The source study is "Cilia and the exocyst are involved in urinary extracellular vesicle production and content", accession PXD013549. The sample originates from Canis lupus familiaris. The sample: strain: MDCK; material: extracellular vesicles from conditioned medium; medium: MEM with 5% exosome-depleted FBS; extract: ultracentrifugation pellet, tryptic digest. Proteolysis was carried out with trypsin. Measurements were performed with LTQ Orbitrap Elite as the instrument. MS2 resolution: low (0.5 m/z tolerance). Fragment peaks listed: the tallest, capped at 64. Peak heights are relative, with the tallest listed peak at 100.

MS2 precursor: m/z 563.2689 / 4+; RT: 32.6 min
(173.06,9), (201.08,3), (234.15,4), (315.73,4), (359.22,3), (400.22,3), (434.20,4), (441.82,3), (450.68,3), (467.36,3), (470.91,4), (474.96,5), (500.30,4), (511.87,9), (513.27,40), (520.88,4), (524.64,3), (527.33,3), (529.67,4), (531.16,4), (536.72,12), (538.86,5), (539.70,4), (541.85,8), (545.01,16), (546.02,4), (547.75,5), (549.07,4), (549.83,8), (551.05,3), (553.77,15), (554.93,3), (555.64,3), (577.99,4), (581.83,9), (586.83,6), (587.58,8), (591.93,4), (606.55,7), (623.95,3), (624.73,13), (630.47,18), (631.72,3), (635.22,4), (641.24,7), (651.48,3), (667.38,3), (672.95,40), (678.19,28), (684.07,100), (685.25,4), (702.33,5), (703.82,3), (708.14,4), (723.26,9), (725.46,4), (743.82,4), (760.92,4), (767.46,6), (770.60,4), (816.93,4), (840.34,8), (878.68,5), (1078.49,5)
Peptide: SLC[Carbamidomethyl]EQVSHHPPAAAH[Carbamidomethyl]HAESK, about even, 50%; alternatively SLC[Carbamidomethyl]EQVSHHPPAAAHH[Carbamidomethyl]AESK, less likely, 20%
Localization is not certain.
Observed mass: 2249.046 Da
Fragment annotation for the leading candidate:
mz,ion
173.06,a2
201.08,b2
234.15,y2
434.20,y4
511.87,y14 3+
545.01,y15 3+
581.83,y16-H2O 3+
586.83,y11 2+
678.19,y18-H2O 3+
684.07,y18 3+
767.46,y14 2+
816.93,y15 2+
840.34,b15 2+
1078.49,b9